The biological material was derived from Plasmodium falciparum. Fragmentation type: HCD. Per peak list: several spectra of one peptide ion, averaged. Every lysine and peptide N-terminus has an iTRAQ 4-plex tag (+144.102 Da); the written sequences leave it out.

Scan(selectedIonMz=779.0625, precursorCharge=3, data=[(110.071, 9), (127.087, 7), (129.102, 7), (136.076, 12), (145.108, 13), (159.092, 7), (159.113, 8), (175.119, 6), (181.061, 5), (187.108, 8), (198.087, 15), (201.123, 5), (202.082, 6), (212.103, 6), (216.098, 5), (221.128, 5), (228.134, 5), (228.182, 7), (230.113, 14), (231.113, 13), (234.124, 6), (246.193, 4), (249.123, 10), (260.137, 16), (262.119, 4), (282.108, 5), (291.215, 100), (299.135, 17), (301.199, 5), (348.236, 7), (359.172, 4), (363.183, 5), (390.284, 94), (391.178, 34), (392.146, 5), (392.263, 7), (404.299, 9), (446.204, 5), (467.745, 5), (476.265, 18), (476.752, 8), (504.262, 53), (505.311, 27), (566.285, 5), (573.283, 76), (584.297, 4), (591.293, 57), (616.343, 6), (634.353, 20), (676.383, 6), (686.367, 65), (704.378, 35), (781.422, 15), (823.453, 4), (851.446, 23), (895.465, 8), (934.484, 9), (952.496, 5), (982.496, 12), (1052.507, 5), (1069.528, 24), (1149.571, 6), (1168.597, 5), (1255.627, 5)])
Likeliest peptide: DMISIFTQSVSSNFEDVK [0.99]
Intensity explained: 85%; Cleavages seen: 17 of 17
Annotated peaks:
mz,ion
145.108,whole tag
159.113,int SV-CO
187.108,int SV
198.087,int QS-H2O
201.123,int IS
202.082,int SN
212.103,int TQ-H2O
216.098,int QS
221.128,int FT-CO
230.113,int TQ
231.113,int FT-H2O
234.124,int NF-CO
249.123,int FT
260.137,b1
262.119,int NF
291.215,y1
363.183,a2
390.284,y2
391.178,b2
392.146,int FED
476.265,a3
504.262,b3
505.311,y3
573.283,b4-H2O
591.293,b4
616.343,y4-H2O
634.353,y4
676.383,a5
686.367,b5-H2O
704.378,b5
781.422,y5
823.453,a6
851.446,b6
895.465,y6
934.484,b7-H2O
952.496,b7
982.496,y7
1052.507,y8-NH3
1069.528,y8
1149.571,b9-H2O
1168.597,y9
1255.627,y10